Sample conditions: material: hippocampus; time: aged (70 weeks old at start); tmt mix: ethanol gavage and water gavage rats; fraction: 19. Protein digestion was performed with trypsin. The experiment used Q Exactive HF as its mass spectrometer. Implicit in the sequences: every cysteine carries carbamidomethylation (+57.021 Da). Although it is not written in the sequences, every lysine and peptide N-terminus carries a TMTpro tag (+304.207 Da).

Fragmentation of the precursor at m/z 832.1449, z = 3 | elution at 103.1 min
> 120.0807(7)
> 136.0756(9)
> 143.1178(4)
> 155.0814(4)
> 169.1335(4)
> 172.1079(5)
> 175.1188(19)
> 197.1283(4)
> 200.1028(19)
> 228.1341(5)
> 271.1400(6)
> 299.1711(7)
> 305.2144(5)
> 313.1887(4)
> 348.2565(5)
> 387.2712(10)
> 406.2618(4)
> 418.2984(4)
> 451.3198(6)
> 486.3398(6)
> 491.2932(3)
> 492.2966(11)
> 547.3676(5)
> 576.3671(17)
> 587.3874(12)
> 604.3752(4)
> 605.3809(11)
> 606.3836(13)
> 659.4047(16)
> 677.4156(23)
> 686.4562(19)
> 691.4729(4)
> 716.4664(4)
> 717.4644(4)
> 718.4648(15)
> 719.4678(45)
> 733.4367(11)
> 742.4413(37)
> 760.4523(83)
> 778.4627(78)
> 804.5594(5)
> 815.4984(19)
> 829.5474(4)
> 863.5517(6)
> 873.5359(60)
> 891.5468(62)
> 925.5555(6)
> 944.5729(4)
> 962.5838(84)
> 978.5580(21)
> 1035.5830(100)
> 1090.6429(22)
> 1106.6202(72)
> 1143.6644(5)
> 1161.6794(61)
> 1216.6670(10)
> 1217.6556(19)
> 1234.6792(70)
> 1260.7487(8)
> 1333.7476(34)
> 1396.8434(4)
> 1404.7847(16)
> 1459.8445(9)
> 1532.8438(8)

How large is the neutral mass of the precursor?
2493.413 Da = 3 × (m/z − 1.00728).

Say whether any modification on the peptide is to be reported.
No, none to report.

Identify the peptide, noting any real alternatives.
TGLTTLAQAVQAGYEVTVLVR (0.99)

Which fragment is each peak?
immonium Y 136.0756 | internal AQ-CO 172.1079 | y_1 175.1188 | internal AQ 200.1028 | internal VQ 228.1341 | internal AQA 271.1400 | internal QAV 299.1711 | tag ion 305.2144 | internal LAQ 313.1887 | y_3 387.2712 | b_1 406.2618 | y_4 486.3398 | b_3 576.3671 | y_5 587.3874 | b_4-H2O 659.4047 | b_4 677.4156 | y_6 686.4562 | b_5-H2O 760.4523 | b_5 778.4627 | y_7 815.4984 | a_6 863.5517 | b_6-H2O 873.5359 | b_6 891.5468 | b_7-H2O 944.5729 | b_7 962.5838 | y_8 978.5580 | y_9 1035.5830 | b_8 1090.6429 | y_10 1106.6202 | b_9-H2O 1143.6644 | b_9 1161.6794 | y_11-H2O 1216.6670 | y_11-NH3 1217.6556 | y_11 1234.6792 | b_10 1260.7487 | y_12 1333.7476 | y_13 1404.7847 | b_12 1459.8445 | y_14 1532.8438

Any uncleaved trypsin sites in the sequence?
Zero missed sites.

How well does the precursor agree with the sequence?
The computed m/z is 832.1449; the error is therefore +0.1 ppm.